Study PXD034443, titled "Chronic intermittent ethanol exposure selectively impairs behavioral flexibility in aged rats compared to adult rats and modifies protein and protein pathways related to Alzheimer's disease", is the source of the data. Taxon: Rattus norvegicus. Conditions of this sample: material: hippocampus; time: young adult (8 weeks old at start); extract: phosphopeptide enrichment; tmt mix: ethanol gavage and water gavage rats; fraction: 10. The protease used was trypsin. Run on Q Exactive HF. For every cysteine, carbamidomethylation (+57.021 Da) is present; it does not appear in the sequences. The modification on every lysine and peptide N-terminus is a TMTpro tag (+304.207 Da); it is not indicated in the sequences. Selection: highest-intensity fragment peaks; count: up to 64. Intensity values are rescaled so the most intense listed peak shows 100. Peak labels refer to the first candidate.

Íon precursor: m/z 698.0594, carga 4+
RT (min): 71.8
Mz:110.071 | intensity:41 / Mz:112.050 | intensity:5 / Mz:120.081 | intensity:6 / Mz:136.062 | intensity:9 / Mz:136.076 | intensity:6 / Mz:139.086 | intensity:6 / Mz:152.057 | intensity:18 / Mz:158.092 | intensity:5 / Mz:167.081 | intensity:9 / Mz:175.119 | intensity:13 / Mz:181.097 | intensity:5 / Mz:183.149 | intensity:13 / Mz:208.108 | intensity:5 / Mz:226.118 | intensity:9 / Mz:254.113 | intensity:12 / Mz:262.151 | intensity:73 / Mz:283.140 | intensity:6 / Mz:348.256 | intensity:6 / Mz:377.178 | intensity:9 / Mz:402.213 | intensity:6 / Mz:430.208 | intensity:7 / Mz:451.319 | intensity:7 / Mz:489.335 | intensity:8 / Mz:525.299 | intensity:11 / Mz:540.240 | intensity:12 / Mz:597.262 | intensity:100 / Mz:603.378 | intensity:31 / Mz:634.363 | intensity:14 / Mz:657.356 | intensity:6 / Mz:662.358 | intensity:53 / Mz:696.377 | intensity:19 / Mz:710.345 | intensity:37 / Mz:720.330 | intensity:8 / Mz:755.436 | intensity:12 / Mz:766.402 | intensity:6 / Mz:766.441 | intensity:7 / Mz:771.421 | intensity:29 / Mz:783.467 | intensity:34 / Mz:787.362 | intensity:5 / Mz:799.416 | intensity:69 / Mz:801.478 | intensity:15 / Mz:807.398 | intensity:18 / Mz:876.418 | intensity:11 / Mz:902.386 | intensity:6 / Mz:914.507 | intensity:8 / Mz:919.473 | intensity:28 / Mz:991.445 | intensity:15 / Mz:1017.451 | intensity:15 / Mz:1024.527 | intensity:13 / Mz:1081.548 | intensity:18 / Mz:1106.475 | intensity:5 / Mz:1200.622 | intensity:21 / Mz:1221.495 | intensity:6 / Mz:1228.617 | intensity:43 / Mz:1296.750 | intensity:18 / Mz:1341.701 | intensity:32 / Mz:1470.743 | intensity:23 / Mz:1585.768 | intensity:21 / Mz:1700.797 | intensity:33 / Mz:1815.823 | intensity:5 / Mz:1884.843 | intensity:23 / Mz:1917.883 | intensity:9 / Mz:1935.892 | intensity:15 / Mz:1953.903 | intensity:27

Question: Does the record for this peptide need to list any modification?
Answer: Yes, it carries phosphorylation on S14.

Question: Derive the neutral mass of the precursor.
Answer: 2788.208 Da, calculated as (m/z − 1.00728) × 4.

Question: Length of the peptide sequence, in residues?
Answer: 21 residues.

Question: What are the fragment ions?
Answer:
y(1) +R: 175.119
y(2) +S: 262.151
y(3) +D: 377.178
y(4) +Y: 540.240
y(5) +G: 597.262
y(6) +I: 710.345
y(7) +P: 807.398
b(2) +GY: 525.299
b(3) +H: 662.358
b(4) +H: 799.416
b(6) +PQ: 1024.527
b(7) +G: 1081.548
b(8) +F: 1228.617
b(9) +L: 1341.701
b(10) +E: 1470.743
b(11) +D: 1585.768
b(12) +D: 1700.797
b(13) +D: 1815.823
y(1)-NH3: 158.092
y(8)-H3PO4: 876.418
y(9)-H3PO4: 991.445
y(10)-H3PO4: 1106.475
y(11)-H3PO4: 1221.495
b(14)-H3PO4: 1884.843
a(3): 634.363
a(4): 771.421
a(8): 1200.622
internal PQ: 226.118
internal PQG: 283.140
internal PQGF: 430.208
H immonium: 110.071
F immonium: 120.081
Y immonium: 136.076

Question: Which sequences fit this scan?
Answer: GYHHPQGFLEDDDS(ph)PIGYDSR (very high)

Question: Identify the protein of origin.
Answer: Voltage-dependent L-type calcium channel subunit alpha-1D (Cacna1d, P27732), residues 1925 to 1945; it is shared, with other genes numbering 1.

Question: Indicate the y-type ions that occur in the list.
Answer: y1, y2, y3, y4, y5, y6 and y7.